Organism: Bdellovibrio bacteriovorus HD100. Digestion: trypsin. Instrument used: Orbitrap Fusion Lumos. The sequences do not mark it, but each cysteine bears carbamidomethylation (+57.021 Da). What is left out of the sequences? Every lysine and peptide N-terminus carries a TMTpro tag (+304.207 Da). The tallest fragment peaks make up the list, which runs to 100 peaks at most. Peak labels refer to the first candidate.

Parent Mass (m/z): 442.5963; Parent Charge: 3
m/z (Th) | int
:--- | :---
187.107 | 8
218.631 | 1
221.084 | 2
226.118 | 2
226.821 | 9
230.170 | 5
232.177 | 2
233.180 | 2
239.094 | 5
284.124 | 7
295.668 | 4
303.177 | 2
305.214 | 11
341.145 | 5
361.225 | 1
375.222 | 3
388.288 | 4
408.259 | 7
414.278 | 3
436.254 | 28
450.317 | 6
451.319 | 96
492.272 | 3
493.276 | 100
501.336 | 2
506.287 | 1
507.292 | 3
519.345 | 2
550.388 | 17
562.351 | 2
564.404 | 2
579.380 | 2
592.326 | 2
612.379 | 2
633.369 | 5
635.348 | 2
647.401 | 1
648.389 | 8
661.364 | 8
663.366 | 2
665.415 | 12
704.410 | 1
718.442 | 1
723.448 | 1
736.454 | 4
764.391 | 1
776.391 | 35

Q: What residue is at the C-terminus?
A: K (lysine).

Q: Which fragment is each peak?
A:
| m/z | ion |
|---|---|
| 451.32 | y1 |
| 550.39 | y2 |
| 665.42 | y3 |
| 736.45 | y4 |
| 436.25 | b1 |
| 493.28 | b2 |
| 661.36 | b4 |
| 776.39 | b5 |
| 647.40 | y3-H2O |
| 648.39 | y3-NH3 |
| 718.44 | y4-H2O |
| 408.26 | a1 |
| 633.37 | a4 |
| 226.12 | int. GPA |
| 284.12 | int. PAD |
| 341.15 | int. GPAD |
| 305.21 | cleaved tag |

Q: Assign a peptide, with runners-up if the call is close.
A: MGPADVK
Confidence: probable
Could also be: none

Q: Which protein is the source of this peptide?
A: Uncharacterized protein (Bd0644, Q6MQ41), residues 111 to 117.

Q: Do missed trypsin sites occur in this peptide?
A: No site was missed.

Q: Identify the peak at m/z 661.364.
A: The signal at m/z 661.364 is annotated b4: the first 4 residues (MGPA), charge 1+.